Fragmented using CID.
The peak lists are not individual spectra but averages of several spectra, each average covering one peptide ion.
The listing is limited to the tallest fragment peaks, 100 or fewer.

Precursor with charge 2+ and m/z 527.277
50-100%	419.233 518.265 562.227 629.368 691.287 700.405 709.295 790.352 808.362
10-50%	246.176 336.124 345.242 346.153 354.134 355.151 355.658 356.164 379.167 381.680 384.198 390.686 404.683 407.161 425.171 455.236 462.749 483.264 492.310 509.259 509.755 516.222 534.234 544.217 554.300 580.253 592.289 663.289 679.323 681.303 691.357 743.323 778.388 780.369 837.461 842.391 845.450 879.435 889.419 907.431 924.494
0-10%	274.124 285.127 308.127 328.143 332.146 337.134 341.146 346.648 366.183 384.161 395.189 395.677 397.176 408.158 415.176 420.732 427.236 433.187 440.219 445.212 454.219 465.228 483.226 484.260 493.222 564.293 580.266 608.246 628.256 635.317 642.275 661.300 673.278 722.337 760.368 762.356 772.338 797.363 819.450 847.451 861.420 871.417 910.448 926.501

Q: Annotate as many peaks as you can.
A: [(246.176, "y2"), (285.127, "int(HF)"), (336.124, "b3-18"), (345.242, "y3"), (346.153, "int(HAH)"), (354.134, "b3"), (355.151, "b6^2+"), (355.658, "b6^2+ iso1"), (356.164, "int(AHF)"), (384.198, "int(HFV)"), (395.677, "b7-18^2+"), (397.176, "a4"), (404.683, "b7^2+"), (407.161, "b4-18"), (408.158, "b4-18 iso1"), (419.233, "y7^2+"), (425.171, "b4"), (433.187, "int(SHAH)"), (445.212, "b8-18^2+"), (454.219, "b8^2+"), (455.236, "int(AHFV)"), (462.749, "y8^2+"), (483.264, "int(HFVV)"), (484.260, "int(HFVV) iso1"), (492.310, "y4"), (493.222, "int(HAHF)"), (518.265, "p-18^2+"), (534.234, "a5"), (544.217, "b5-18"), (562.227, "b5"), (629.368, "y5"), (681.303, "a6"), (691.287, "b6-18"), (700.405, "y6"), (709.295, "b6"), (780.369, "a7"), (790.352, "b7-18"), (808.362, "b7"), (837.461, "y7"), (879.435, "a8"), (889.419, "b8-18"), (907.431, "b8"), (924.494, "y8")]

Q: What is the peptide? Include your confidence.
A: ESHAHFVVK (high, 99%)

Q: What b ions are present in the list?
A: b3, b4, b5, b6, b7 and b8.